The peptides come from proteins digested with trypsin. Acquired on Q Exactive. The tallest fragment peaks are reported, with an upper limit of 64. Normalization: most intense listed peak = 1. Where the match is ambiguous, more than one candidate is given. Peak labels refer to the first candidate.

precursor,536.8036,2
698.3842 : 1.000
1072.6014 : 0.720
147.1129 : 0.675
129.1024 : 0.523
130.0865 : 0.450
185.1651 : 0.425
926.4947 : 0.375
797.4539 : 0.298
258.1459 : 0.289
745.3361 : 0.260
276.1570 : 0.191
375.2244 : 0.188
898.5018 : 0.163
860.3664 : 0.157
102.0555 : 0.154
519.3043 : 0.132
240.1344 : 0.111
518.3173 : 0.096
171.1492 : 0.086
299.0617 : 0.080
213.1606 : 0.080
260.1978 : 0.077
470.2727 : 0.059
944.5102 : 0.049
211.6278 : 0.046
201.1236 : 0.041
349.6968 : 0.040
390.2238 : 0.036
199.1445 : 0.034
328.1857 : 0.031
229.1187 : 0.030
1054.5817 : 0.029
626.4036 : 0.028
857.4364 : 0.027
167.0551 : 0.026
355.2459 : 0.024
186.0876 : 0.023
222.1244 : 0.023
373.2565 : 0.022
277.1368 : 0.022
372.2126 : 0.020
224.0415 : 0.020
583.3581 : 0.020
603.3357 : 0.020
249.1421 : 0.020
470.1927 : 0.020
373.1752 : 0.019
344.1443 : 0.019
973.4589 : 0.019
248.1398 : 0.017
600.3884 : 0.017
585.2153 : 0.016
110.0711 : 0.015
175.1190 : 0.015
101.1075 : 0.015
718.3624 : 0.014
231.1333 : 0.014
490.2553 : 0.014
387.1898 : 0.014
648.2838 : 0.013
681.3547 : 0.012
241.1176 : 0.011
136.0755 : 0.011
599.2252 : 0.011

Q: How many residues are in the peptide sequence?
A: Peptide length = 9 residues.

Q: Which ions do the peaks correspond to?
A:
- 698.3842: b6
- 1072.6014: p
- 147.1129: y1
- 129.1024: y1-H2O
- 130.0865: y1-NH3
- 926.4947: b8
- 797.4539: b7
- 258.1459: y2-H2O
- 276.1570: y2
- 375.2244: y3
- 898.5018: a8
- 102.0555: immonium E
- 171.1492: a2
- 470.2727: b4
- 201.1236: internal DL-CO
- 349.6968: b6^2+
- 390.2238: b7-H2O^2+
- 199.1445: b2
- 328.1857: internal LDV
- 229.1187: internal DL
- 857.4364: y7-NH3
- 355.2459: b3
- 583.3581: b5
- 603.3357: y5
- 344.1443: internal DLD
- 101.1075: immonium K
- 718.3624: y6
- 490.2553: y4
- 681.3547: b6-NH3

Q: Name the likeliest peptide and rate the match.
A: {"VVRDLDVEK": "very strong, 99%"}

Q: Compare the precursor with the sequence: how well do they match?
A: The calculated m/z comes out at 536.8035, for an error of +0.2 ppm.

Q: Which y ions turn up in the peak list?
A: y1, y2, y3, y4, y5 and y6.